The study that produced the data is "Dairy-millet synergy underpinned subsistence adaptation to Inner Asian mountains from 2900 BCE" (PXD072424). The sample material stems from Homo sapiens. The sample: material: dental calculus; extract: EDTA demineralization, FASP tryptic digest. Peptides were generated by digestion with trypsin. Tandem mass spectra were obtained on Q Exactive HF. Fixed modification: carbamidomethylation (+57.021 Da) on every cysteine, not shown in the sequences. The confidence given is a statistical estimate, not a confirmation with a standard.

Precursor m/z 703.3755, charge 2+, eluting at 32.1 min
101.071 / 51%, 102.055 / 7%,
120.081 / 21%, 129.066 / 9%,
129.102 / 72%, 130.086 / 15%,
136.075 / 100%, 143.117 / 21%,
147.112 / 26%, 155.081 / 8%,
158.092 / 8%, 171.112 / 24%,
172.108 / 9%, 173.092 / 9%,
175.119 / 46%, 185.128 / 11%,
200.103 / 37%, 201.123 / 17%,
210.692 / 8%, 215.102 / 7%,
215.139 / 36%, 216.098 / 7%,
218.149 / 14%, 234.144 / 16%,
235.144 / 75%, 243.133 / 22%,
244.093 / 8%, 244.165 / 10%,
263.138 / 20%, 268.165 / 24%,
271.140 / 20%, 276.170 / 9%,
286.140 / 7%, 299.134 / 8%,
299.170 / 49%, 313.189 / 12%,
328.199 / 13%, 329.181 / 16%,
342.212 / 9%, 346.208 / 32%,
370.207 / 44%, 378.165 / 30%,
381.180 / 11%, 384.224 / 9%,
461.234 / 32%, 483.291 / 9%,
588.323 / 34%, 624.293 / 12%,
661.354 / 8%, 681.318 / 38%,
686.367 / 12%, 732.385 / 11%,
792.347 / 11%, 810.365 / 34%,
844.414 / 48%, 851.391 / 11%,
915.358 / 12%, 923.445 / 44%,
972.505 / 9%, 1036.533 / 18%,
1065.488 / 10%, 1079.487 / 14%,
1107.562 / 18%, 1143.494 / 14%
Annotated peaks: y1 147.112, y7 810.365, y8 923.445, y9 1036.533, y10 1107.562, b3 299.170, b4 370.207, b5 483.291, y1-H2O 129.102, y1-NH3 130.086, y7-H2O 792.347, a4 342.212, immonium Q 101.071, immonium E 102.055
Interpretation: VQAAILM(+15.99)GDKSEK
Probability correct: 60%
Other possibilities: VAQAILM(+15.99)GDKSEK (confidence 10%)
The peaks leave doubt about the order of one residue pair.